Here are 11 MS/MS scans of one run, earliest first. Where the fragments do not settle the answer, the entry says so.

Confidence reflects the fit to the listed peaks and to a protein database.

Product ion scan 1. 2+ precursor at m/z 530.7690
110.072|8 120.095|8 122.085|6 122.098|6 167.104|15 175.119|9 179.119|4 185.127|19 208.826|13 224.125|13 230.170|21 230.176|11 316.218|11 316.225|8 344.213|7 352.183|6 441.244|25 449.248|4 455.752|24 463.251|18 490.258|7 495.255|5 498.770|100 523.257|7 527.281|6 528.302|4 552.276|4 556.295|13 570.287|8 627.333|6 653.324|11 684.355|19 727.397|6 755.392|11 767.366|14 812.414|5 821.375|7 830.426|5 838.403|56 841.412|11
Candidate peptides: unassigned

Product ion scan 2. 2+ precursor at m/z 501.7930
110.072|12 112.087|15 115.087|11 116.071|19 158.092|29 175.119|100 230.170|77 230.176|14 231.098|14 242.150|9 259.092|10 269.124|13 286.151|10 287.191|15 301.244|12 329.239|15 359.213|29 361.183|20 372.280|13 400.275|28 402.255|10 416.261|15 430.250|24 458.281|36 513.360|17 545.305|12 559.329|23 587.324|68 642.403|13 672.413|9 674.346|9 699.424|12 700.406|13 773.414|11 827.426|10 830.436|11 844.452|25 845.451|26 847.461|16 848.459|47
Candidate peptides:
1) [TMT6plex]-GIIEGER (moderate, 80%)
Assigned peaks: 112.087 -> R-NH3 immonium, 158.092 -> y1-NH3, 175.119 -> y1, 230.170 -> intact tag, 286.151 -> y2-H2O, 287.191 -> b1, 361.183 -> y3, 372.280 -> a2, 400.275 -> b2, 513.360 -> b3, 642.403 -> b4, 699.424 -> b5

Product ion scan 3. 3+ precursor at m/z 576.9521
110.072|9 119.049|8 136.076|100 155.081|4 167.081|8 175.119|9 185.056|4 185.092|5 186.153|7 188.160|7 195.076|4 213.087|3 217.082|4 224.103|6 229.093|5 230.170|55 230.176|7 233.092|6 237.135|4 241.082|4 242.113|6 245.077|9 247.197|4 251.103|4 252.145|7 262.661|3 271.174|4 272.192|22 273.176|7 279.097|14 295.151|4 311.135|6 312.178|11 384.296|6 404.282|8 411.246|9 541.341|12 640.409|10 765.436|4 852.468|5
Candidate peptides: unidentified

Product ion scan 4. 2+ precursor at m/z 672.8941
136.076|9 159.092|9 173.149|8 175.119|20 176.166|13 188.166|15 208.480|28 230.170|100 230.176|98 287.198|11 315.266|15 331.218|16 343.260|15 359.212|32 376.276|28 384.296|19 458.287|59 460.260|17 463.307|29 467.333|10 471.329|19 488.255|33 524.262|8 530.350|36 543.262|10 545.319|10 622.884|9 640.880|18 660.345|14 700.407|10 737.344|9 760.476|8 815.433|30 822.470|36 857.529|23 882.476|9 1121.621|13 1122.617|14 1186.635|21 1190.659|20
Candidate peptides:
1) [TMT6plex]-EEPSPISK[TMT6plex] (moderate, 75%)
Assigned peaks: 230.170 -> intact tag, 331.218 -> a1, 359.212 -> b1, 376.276 -> y1, 460.260 -> a2, 463.307 -> y2, 488.255 -> b2, 760.476 -> y5, 857.529 -> y6, 882.476 -> b6

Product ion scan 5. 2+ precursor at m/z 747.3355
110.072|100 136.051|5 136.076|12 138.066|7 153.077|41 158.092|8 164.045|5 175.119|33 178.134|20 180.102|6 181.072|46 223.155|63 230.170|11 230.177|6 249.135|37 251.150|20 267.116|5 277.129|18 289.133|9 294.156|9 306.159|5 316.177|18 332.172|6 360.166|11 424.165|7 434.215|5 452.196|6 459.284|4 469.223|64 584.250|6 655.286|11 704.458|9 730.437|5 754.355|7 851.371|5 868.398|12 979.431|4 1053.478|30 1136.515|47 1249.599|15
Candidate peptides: no peptide assigned

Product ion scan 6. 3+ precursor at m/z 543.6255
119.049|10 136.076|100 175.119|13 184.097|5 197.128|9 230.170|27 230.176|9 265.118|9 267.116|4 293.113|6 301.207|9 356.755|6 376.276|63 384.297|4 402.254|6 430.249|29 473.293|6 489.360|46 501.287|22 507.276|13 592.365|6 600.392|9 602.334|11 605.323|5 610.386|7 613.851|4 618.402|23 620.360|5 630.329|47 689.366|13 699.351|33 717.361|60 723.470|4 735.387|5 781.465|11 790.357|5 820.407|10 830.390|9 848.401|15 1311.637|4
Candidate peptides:
1) [TMT6plex]-EC[Carbamidomethyl]TVEYELK[TMT6plex] (moderate, 80%)
Assigned peaks: 136.076 -> Y immonium, 230.170 -> intact tag, 265.118 -> int EY-CO, 293.113 -> int EY, 376.276 -> y1, 489.360 -> y2, 600.392 -> y3-H2O, 618.402 -> y3, 781.465 -> y4, 820.407 -> a5, 830.390 -> b5-H2O, 848.401 -> b5

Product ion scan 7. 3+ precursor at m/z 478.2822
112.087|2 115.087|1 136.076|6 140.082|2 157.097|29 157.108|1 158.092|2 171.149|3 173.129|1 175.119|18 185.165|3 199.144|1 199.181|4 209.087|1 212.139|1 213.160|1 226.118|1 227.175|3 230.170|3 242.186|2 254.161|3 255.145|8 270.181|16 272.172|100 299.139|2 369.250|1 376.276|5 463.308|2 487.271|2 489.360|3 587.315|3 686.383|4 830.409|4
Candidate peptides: no reliable match

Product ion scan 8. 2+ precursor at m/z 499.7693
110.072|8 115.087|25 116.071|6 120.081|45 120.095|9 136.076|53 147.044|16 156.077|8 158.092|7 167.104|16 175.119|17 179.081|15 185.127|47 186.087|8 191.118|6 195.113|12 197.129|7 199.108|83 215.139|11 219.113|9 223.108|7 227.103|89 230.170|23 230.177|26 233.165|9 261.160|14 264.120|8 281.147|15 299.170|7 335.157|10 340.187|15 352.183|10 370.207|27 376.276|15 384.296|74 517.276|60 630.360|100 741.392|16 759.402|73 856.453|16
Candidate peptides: not identified

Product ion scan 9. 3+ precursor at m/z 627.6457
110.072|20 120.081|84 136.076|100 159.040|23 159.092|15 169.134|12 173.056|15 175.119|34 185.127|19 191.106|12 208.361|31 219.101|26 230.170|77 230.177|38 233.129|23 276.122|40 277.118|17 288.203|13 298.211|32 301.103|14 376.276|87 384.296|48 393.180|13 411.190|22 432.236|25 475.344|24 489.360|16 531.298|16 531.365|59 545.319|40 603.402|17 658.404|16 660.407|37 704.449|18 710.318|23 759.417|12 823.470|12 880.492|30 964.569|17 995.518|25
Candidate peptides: unassigned

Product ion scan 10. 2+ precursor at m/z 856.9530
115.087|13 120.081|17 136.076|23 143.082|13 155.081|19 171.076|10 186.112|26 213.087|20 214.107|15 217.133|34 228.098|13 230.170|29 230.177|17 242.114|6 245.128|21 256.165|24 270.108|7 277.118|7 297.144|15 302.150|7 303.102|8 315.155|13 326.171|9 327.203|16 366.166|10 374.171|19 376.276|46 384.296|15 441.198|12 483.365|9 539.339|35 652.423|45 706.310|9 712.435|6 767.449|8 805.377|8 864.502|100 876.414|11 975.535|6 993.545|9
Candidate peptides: no peptide assigned

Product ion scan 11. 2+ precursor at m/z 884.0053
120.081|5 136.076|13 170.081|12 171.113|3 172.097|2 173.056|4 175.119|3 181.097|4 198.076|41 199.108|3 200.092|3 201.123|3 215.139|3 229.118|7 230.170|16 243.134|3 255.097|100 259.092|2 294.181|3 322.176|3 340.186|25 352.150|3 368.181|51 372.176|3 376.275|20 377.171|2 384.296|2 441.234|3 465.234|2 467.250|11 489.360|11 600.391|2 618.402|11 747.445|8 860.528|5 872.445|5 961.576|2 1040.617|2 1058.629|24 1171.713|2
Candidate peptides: unidentified

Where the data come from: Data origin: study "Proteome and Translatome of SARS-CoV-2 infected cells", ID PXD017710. Species: Homo sapiens. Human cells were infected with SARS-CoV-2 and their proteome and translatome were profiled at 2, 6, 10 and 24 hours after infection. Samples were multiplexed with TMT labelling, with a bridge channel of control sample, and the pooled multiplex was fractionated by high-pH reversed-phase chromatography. Protease used: trypsin. Instrument used: Q Exactive HF. Fragmentation used: HCD.